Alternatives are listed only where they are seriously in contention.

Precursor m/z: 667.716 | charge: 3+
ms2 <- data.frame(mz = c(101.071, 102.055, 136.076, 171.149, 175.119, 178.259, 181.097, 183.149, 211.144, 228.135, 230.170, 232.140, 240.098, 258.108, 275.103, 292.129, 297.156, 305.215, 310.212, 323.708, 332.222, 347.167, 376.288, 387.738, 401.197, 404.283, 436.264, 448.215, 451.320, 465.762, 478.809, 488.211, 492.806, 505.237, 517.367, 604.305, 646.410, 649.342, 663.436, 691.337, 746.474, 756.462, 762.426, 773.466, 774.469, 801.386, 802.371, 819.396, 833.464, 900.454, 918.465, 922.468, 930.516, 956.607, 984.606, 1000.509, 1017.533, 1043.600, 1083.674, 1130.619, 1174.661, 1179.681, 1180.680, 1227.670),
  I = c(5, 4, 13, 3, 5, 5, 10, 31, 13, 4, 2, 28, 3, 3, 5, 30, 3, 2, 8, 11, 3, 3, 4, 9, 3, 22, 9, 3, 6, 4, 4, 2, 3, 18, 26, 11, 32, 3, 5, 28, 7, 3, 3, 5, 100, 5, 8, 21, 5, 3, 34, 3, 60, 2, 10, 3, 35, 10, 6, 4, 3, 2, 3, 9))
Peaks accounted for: 774.469 -> b4, 1017.533 -> y10, 918.465 -> y9, 646.410 -> b3, 183.149 -> internal PI-CO, 691.337 -> y7, 232.140 -> y2, 517.367 -> b2, 404.283 -> b1, 819.396 -> y8, 505.237 -> y5, 211.144 -> internal PI, 604.305 -> y6, 984.606 -> b6, 1227.670 -> y12, 802.371 -> y8-NH3, 310.212 -> internal PIV, 746.474 -> a4, 1083.674 -> b7, 801.386 -> y8-H2O, 101.071 -> imm. Q, 175.119 -> y1, 102.055 -> imm. E, 1130.619 -> y11, 376.288 -> a1, 228.135 -> internal VQ, 1000.509 -> y10-NH3, 240.098 -> internal EQ-H2O, 258.108 -> internal EQ, 900.454 -> y9-H2O, 347.167 -> y3, 448.215 -> y4, 401.197 -> y8-H2O++, 756.462 -> b4-H2O, 305.215 -> tag ion, 488.211 -> y5-NH3, 956.607 -> a6
Hits:
1. [TMTpro]-VLEQPIVVQSVGTDGR (0.99)
Modified residues: a TMTpro tag on the N-terminus; Elemental formula: C81[13C]7H150N22[15N]2O28; Calculated monoisotopic mass: 2000.1227 Da; Matched intensity: 69%; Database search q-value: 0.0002; Organism: Mus musculus

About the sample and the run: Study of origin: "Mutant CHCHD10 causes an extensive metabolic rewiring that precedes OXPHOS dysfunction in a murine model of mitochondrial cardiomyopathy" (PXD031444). Sample source (organism): Mus musculus. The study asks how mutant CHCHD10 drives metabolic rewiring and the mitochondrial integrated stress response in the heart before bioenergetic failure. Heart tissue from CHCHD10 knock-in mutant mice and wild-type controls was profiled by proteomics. Sample conditions: material: heart. The protease here was trypsin. MS/MS on Orbitrap Fusion Lumos, fragmentation by HCD.